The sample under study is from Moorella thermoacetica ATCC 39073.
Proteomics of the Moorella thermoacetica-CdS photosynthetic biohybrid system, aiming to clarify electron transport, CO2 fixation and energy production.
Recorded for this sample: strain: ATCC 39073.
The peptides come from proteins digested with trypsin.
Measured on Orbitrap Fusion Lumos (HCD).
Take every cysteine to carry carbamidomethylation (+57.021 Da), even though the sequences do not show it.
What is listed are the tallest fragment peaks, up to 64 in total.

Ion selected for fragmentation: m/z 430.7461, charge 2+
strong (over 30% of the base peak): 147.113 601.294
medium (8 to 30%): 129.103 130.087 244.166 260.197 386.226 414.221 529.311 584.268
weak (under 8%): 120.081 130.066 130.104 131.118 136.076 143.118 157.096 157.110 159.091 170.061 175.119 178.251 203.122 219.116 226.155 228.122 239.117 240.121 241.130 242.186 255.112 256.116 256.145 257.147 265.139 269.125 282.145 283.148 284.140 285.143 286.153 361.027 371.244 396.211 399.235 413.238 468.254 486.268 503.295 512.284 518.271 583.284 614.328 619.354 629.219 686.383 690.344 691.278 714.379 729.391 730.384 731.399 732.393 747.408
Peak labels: 147.11 (y_1); 260.20 (y_2); 286.15 (b_2); 399.24 (b_3); 486.27 (b_4); 601.29 (b_5); 714.38 (b_6); 129.10 (y_1-18); 130.09 (y_1-17); 242.19 (y_2-18); 269.13 (b_2-17); 468.25 (b_4-18); 583.28 (b_5-18); 584.27 (b_5-17); 371.24 (a_3); 686.38 (a_6)
Putative peptide: RELSDLK
Posterior probability: 0.99
Competing matches: none found
PTMs: none; Share of listed intensity explained: 61%; Bonds covered: 5 of 6; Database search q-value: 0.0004; Precursor neutral mass: 859.478 Da